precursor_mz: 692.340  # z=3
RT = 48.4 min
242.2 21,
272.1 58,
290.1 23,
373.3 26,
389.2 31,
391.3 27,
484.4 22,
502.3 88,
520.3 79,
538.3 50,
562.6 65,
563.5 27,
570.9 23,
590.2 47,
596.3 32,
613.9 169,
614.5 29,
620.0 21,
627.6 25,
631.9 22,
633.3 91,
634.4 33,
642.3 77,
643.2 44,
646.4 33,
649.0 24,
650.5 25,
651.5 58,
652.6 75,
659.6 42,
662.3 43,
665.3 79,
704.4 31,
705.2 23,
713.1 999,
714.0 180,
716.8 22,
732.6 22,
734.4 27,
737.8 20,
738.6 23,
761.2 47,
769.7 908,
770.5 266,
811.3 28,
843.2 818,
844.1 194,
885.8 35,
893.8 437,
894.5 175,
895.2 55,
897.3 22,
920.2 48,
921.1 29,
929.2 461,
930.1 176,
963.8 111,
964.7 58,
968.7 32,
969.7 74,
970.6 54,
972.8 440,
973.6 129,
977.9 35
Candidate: MSATFIGNNTAIQEM[Oxidation]FKR
Confidence in the match: 90%
PTMs: oxidation on M15
Chemical formula: C89H143N25O28S2
Calculated monoisotopic mass: 2073.9976 Da
Share of listed intensity explained: 62%
Bonds covered: 6 of 17
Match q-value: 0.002
Measured neutral mass: 2073.998 Da
Residues the ladder does not order: G7-R18
Ions assigned: 272.1 b3-H2O; 290.1 b3; 391.3 b4; 538.3 b5; 613.9 y16-H2O+++; 633.3 b6-H2O; 634.4 b6-H2O isotope; 713.1 y12++; 769.7 y13++; 843.2 y14++; 893.8 y15++; 929.2 y16++; 963.8 y17-H2O++ or y17-NH3++; 972.8 y17++

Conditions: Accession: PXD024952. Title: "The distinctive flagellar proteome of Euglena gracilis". Sample: Euglena gracilis. Recorded for this sample: strain: Z1; medium: Hutner's medium; material: flagellar fraction. The proteins underwent trypsin digestion. Instrument: LTQ Orbitrap Velos, CID. Expect fragment mass errors of up to 0.5 m/z.